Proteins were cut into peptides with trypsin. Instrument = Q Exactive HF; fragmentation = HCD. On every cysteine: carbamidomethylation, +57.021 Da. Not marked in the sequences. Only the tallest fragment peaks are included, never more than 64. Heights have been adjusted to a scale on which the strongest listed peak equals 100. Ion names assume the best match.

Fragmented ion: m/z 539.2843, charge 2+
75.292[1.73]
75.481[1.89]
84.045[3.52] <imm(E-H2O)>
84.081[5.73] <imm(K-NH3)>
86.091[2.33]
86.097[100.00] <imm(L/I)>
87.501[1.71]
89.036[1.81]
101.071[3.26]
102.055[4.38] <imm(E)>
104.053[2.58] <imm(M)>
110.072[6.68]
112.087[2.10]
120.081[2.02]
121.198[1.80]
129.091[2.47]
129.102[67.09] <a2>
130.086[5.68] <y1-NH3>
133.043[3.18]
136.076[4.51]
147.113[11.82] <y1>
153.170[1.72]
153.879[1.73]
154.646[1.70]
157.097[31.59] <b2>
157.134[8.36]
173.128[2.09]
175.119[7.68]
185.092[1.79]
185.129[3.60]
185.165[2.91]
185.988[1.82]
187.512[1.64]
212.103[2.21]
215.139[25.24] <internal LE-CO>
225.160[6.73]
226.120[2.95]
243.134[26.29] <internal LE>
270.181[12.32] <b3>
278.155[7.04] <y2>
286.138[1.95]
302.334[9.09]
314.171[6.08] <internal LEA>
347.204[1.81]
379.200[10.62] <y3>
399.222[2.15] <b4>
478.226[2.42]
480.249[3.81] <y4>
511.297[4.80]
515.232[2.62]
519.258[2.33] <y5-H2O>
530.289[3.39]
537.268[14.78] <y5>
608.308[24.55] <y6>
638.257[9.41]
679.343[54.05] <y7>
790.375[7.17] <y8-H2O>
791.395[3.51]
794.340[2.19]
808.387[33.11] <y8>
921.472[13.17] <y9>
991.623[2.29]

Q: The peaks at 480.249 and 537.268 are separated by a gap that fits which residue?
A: Peak-to-peak difference 57.019; matches glycine (G), residue mass 57.021.

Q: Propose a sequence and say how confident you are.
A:
#1 GVLEAAGTTMK (very high, 99%)

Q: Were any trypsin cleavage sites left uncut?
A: No missed sites.

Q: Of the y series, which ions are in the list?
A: y1, y2, y3, y4, y5, y6, y7, y8 and y9.